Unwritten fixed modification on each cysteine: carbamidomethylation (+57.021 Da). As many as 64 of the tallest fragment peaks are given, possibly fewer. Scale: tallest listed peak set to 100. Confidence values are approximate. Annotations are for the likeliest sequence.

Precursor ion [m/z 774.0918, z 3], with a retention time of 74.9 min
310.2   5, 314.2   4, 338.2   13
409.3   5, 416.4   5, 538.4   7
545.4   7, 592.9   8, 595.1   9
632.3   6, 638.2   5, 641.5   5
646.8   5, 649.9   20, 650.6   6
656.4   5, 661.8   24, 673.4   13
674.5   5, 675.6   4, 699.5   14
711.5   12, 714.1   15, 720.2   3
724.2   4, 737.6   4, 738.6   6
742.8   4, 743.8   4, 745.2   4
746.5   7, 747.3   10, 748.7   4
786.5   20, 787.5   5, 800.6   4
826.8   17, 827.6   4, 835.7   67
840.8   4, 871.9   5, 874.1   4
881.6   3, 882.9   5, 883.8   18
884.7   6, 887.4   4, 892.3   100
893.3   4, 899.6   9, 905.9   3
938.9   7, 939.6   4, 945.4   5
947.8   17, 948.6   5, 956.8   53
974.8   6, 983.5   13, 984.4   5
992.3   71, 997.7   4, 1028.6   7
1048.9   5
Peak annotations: y3 416.4, y4 545.4, y5 673.4, y6 786.5, y7 899.6, y8 1028.6, y9++ 592.9, y10++ 649.9, y11++ 714.1, y13++ 835.7, y14++ 892.3, y14+++ 595.1, y15++ 956.8, y16++ 992.3, y16+++ 661.8, y17+++ 699.5, b3 338.2, b4 409.3, b5 538.4, b12++ 711.5, y7-H2O 881.6, y5 iso1 674.5, y6 iso1 787.5
Suggested sequence: [Gln->pyro-Glu]-QLIAELENKNREILQEIQR - confident
PTMs: cyclisation to pyroglutamate on the N-terminus
Chemical formula: C100H170N30O33
Precursor mass error: -0.5 ppm
Explained intensity: 67%
Bond coverage: 14 of 18
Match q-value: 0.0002

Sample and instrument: Organisms in this study: Mus musculus and Rattus norvegicus. The proteins were cleaved with trypsin. Fragment tolerance: 0.5 m/z.